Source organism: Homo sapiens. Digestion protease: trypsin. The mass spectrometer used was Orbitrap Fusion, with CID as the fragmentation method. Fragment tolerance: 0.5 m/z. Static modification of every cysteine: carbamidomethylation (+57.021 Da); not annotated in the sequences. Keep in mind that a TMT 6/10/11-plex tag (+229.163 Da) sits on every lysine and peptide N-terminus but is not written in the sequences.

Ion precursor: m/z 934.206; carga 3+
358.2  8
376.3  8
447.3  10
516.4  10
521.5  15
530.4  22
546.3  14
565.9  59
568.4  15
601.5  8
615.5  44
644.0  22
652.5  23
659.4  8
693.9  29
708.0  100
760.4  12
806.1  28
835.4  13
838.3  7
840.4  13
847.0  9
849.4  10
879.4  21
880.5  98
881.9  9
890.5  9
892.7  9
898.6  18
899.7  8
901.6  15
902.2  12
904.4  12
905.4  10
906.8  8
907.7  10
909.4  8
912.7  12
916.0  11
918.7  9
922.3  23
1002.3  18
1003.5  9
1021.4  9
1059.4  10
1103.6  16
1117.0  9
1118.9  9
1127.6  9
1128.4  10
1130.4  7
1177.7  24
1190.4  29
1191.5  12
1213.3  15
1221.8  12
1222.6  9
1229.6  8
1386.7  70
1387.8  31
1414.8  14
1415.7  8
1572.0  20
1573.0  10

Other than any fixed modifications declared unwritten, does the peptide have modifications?
No, none.

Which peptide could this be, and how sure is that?
QPIPVASHAVGQPVSTGGQTLVAK
Chance of being right: 99%
Other candidates: none close

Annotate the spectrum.
358.2 (b1); 376.3 (y1); 447.3 (y2); 530.4 (b8++); 546.3 (y3); 565.9 (b9++); 568.4 (b3); 615.5 (b10++); 644.0 (b11++); 659.4 (y4); 693.9 (y12++); 708.0 (b12++); 760.4 (y5); 806.1 (b14++); 835.4 (b6); 849.4 (b15++); 922.3 (b7); 1002.3 (y8); 1003.5 (y8 M+1); 1021.4 (b19++); 1103.6 (y9); 1117.0 (y21++); 1128.4 (b21++); 1177.7 (b22++); 1213.3 (b23++ or y23-H2O++); 1222.6 (y23++); 1229.6 (b10); 1386.7 (y12); 1387.8 (y12 M+1); 1414.8 (b12); 1415.7 (b12 M+1); 1572.0 (y14); 1573.0 (y14 M+1)